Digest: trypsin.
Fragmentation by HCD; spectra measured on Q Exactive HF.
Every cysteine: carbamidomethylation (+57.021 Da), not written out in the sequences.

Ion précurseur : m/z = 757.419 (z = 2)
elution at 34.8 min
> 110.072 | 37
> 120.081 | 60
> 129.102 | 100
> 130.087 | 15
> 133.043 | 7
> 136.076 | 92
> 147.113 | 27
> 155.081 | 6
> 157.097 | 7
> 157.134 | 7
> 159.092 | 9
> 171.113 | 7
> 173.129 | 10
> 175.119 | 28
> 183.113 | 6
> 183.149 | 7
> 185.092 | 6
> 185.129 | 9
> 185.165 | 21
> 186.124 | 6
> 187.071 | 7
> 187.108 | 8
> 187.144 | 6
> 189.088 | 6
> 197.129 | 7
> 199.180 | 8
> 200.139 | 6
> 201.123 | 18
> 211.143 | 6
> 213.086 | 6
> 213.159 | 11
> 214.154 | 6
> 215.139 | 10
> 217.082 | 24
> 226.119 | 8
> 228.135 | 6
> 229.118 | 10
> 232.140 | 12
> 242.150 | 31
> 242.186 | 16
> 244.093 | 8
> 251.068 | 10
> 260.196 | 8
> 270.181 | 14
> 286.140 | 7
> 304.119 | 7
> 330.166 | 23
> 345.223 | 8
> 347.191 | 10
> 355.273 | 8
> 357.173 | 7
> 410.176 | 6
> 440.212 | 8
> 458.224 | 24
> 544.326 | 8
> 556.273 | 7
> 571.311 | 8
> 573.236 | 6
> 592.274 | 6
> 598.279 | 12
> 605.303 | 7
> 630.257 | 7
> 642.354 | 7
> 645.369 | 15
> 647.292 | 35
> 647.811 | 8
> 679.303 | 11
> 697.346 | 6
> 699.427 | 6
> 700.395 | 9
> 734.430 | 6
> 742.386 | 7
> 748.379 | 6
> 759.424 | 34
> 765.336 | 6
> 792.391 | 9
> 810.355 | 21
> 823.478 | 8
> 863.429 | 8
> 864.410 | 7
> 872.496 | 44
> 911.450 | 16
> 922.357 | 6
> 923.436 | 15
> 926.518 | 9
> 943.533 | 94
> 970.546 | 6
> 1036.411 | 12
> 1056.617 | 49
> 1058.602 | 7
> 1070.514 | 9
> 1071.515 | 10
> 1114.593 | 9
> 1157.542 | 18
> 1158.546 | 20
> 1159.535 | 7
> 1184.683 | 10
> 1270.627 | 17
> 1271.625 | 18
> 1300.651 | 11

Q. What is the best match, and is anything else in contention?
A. TDLQIALNTAQLGR
ID confidence: very high

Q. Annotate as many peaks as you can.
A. 175.119 (y1) | 232.140 (y2) | 345.223 (y3) | 544.326 (y5) | 645.369 (y6) | 872.496 (y8) | 943.533 (y9) | 1056.617 (y10) | 1184.683 (y11) | 217.082 (b2) | 330.166 (b3) | 458.224 (b4) | 571.311 (b5) | 642.354 (b6) | 742.386 (y7-NH3) | 926.518 (y9-NH3) | 440.212 (b4-H2O) | 189.088 (a2)

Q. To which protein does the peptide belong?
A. Protein DD3-3 (pdam_00003549, A0A3M6V6G1, Pocillopora damicornis), residues 604 to 617; number of other genes with the same peptide: 3.

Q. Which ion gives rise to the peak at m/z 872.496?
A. It is y8 at m/z 872.496: the last 8 residues (LNTAQLGR), charge 1+.